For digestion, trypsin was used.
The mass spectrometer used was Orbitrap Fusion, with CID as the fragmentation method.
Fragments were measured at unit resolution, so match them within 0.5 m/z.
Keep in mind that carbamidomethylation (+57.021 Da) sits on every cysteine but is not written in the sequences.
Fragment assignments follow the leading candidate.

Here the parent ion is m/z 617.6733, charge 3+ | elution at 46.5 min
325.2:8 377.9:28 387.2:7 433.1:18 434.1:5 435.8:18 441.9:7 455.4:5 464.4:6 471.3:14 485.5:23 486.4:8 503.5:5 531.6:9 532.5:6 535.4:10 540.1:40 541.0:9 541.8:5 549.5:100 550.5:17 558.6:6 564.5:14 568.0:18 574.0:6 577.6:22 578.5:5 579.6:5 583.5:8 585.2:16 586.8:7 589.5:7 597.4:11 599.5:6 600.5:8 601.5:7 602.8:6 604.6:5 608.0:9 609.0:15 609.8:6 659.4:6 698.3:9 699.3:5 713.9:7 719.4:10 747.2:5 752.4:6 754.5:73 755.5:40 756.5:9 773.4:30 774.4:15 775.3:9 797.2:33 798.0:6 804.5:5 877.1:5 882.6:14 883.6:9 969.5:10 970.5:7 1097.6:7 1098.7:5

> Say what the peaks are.
  600.5 y6
  754.5 y8
  377.9 y8++
  882.6 y9
  441.9 y9++
  540.1 y11++
  604.6 y12++
  747.2 y15++
  773.4 b7
  387.2 b7++
  435.8 b8++
  969.5 b9
  485.5 b9++
  1097.6 b10
  549.5 b10++
  719.4 b14++
  583.5 y6-NH3
  755.5 y8 M+1
  774.4 b7 M+1
  883.6 y9 M+1
  970.5 b9 M+1
  1098.7 b10 M+1

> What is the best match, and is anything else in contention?
1) MARDGIEPVQPGSVGPLK | 99%

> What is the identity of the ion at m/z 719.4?
m/z 719.4, ion b14++, the first 14 residues (MARDGIEPVQPGSV), charge 2+.